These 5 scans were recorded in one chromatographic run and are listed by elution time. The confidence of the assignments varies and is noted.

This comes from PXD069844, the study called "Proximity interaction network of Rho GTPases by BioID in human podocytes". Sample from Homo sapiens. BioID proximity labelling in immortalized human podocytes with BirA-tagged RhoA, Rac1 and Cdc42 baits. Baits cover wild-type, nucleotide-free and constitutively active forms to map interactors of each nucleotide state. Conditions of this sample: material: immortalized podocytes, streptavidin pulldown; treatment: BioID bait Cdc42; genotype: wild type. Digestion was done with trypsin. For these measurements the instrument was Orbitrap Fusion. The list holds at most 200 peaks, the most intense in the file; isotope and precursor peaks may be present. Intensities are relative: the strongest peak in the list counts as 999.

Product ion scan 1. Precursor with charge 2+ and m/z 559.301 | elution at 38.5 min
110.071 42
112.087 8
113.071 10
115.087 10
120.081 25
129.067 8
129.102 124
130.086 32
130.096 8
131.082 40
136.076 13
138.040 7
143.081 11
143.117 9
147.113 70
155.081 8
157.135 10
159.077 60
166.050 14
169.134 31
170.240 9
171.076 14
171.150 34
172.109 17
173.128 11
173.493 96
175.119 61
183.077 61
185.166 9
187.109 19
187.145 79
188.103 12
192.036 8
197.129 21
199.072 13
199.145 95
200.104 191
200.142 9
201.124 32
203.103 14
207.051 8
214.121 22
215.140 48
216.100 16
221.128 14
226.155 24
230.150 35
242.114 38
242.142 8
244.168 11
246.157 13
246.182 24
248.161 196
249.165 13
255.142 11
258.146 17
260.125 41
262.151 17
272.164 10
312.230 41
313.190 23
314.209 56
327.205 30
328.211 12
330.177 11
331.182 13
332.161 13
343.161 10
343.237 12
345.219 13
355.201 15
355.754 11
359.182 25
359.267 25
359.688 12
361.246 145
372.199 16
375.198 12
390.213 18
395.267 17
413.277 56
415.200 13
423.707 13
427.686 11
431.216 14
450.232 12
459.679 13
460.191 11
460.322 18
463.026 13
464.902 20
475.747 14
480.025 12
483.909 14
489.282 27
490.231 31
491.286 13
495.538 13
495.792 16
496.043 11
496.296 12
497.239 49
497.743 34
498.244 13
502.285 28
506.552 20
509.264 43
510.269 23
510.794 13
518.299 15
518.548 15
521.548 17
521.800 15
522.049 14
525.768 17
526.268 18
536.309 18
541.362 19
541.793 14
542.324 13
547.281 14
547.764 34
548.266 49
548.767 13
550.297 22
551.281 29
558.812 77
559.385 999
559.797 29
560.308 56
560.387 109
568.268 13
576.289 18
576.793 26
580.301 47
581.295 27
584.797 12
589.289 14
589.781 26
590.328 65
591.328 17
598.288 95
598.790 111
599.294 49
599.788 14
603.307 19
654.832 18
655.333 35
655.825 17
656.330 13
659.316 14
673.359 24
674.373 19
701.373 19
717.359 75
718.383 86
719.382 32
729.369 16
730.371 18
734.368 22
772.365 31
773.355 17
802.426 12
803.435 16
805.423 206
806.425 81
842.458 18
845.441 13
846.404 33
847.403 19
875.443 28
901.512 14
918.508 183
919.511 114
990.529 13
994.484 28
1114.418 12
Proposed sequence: AQLSQTVQSR - 99%
Mods: none
Bonds covered: 8 of 9
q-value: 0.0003
Protein: Serine/threonine-protein phosphatase 4 regulatory subunit 4 (PPP4R4, Q6NUP7)
Fragment matches:
175.119 y1
262.151 y2
390.213 y3
489.282 y4
590.328 y5
718.383 y6
805.423 y7
918.508 y8
200.104 b2
313.190 b3
372.199 y3-H2O
701.373 y6-NH3
183.077 b2-NH3
172.109 a2
550.297 precursor-H2O(2+)
112.087 R-NH3 immonium
591.328 y5+i
719.382 y6+i
806.425 y7+i
919.511 y8+i

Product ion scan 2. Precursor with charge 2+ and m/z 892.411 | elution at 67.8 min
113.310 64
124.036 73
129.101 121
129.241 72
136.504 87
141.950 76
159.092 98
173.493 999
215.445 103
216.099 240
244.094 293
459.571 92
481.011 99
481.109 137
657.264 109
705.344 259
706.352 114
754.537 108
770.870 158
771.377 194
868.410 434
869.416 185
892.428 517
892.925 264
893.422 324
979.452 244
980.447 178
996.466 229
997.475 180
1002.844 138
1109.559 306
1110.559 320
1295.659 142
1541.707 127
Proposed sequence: NESGTWIQYGEEKDK - 90%
Mods: none
Bonds covered: 5 of 14
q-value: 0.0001
Protein: Zinc finger CCCH-type antiviral protein 1 (ZC3HAV1, Q7Z2W4)
Fragment matches:
705.344 y6
868.410 y7
996.466 y8
1109.559 y9
770.870 y13(2+)
244.094 b2
129.101 y1-H2O
657.264 b6-H2O
216.099 a2
159.092 W immonium
706.352 y6+i
771.377 y13(2+)+i
869.416 y7+i
997.475 y8+i
1110.559 y9+i

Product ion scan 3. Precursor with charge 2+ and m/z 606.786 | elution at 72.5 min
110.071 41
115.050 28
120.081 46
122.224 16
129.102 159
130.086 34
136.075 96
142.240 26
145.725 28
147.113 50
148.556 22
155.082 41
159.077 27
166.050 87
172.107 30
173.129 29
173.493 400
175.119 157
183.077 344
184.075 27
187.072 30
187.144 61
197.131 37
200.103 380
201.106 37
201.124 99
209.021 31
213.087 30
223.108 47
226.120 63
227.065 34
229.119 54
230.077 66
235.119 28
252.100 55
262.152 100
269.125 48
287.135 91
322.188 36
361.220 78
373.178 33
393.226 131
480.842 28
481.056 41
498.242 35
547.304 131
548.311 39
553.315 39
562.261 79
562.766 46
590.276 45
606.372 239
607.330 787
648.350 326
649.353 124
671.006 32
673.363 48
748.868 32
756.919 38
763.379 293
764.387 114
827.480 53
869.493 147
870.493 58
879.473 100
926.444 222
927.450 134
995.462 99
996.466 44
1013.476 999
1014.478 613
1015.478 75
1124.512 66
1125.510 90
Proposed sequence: AQSYDTWVSR - 99%
Mods: none
Bonds covered: 8 of 9
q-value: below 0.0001
Protein: Lysine-specific demethylase 5A (KDM5A, P29375)
Fragment matches:
175.119 y1
262.152 y2
361.220 y3
547.304 y4
648.350 y5
763.379 y6
926.444 y7
1013.476 y8
200.103 b2
287.135 b3
995.462 y8-H2O
498.242 y8-H2O(2+)
1124.512 y9-NH3
562.261 y9-H2O(2+)
183.077 b2-NH3
269.125 b3-H2O
172.107 a2
136.075 Y immonium
201.106 b2+i
548.311 y4+i
562.766 y9-H2O(2+)+i
649.353 y5+i
764.387 y6+i
927.450 y7+i
996.466 y8-H2O+i
1014.478 y8+i
1015.478 y8+2i
1125.510 y9-NH3+i

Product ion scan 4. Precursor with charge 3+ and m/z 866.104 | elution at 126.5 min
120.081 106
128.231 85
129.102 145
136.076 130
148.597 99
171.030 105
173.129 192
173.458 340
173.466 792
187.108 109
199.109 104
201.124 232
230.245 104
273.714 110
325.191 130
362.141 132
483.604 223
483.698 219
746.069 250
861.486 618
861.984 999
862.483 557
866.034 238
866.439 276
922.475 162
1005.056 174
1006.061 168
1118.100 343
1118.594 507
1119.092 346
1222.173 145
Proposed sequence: SLC[Carboxymethyl]PETWPTWAGRPQDGVAVLVR - 60%
Fragment matches:
861.486 y16(2+)
1005.056 y18(2+)
1118.100 y20(2+)
201.124 b2
362.141 b3
173.129 a2
861.984 y16(2+)+i
862.483 y16(2+)+2i
1118.594 y20(2+)+i
1119.092 y20(2+)+2i

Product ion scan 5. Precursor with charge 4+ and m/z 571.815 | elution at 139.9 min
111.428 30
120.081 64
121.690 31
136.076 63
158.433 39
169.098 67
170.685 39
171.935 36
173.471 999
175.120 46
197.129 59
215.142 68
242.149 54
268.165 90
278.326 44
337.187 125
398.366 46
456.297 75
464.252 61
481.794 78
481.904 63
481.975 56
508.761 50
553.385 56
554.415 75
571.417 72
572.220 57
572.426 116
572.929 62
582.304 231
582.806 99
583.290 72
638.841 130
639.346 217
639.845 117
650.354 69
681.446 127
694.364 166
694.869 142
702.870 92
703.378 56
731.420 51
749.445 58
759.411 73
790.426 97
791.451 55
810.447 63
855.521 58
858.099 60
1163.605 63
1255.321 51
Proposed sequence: ELAPAVSVLQLFC[Carboxymethyl]SSPKPALR - 90%
Mods: carboxymethylation on C13
Bonds covered: 9 of 20
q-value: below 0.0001
Protein: Coatomer subunit gamma-2 (COPG2, Q9UBF2)
Fragment matches:
175.120 y1
456.297 y4
681.446 y6
855.521 y8
508.761 y9(2+)
1163.605 y10
582.304 y10(2+)
638.841 y11(2+)
702.870 y12(2+)
759.411 y13(2+)
694.364 y12-NH3(2+)
464.252 b5-H2O
650.354 b7-H2O
215.142 a2
120.081 F immonium
582.806 y10(2+)+i
694.869 y12-NH3(2+)+i
703.378 y12(2+)+i